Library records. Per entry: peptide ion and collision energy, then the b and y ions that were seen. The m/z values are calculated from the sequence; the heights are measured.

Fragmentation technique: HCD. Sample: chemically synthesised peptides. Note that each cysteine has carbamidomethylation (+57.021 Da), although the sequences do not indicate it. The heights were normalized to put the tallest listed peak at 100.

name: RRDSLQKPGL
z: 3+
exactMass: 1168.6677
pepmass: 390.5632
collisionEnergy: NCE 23
peaks:
  132.10: 9  # y1
  214.62: 61  # b3++
  286.18: 35  # y3
  378.71: 13  # b6++
  414.27: 4  # y4
  442.76: 100  # b7++
  519.79: 22  # b9++
  542.33: 9  # y5
  742.45: 13  # y7

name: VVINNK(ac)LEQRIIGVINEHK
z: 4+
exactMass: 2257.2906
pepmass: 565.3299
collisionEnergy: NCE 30
peaks:
  147.11: 6  # y1
  199.14: 100  # b2
  284.17: 23  # y2
  320.67: 7  # y5++
  355.71: 5  # b6++
  398.72: 4  # y7++
  455.26: 4  # y8++
  527.26: 32  # y4
  540.31: 6  # b5
  573.67: 4  # y14+++
  589.85: 15  # y10++
  611.68: 18  # y15+++
  618.86: 22  # b10++
  640.34: 26  # y5
  649.70: 38  # y16+++
  653.88: 31  # y11++
  687.39: 74  # y17+++
  710.42: 16  # b6
  718.40: 85  # y12++
  720.41: 5  # y18+++
  739.41: 13  # y6
  774.95: 96  # y13++
  796.43: 99  # y7
  860.00: 39  # y14++
  909.52: 28  # y8
  917.02: 72  # y15++
  974.04: 65  # y16++
  1022.60: 5  # y9

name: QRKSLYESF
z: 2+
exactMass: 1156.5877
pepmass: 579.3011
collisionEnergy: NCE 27
peaks:
  166.09: 58  # y1
  253.12: 98  # y2
  285.17: 9  # b2
  382.16: 12  # y3
  388.72: 9  # b6++
  413.26: 9  # b3
  453.25: 65  # b7++
  496.76: 100  # b8++
  500.29: 9  # b4
  545.22: 9  # y4
  613.38: 35  # b5
  776.44: 64  # b6
  873.44: 7  # y7
  905.48: 92  # b7
  992.52: 14  # b8
  1029.54: 2  # y8

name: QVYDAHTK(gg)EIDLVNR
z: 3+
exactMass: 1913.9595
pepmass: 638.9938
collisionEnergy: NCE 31
peaks:
  175.12: 9  # y1
  228.13: 11  # b2
  289.16: 9  # y2
  365.22: 2  # y6++
  388.23: 16  # y3
  501.31: 35  # y4
  550.81: 2  # y8++
  601.33: 11  # y9++
  616.34: 55  # y5
  669.86: 20  # y10++
  705.38: 41  # y11++
  729.43: 25  # y6
  762.89: 35  # y12++
  815.37: 6  # b7
  844.42: 100  # y13++
  858.47: 27  # y7
  893.96: 11  # y14++
  1100.61: 10  # y8
  1201.65: 12  # y9

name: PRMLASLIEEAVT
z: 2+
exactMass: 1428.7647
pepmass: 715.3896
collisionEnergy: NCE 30
peaks:
  120.07: 9  # y1
  219.13: 22  # y2
  385.22: 18  # b7++
  441.77: 22  # b8++
  498.29: 6  # b4
  506.29: 66  # b9++
  569.32: 11  # b5
  570.81: 100  # b10++
  606.33: 39  # b11++
  655.86: 2  # b12++
  656.35: 10  # b6
  769.44: 52  # b7
  882.52: 56  # b8
  1011.57: 29  # b9
  1140.61: 22  # b10
  1211.65: 62  # b11
  1310.71: 3  # b12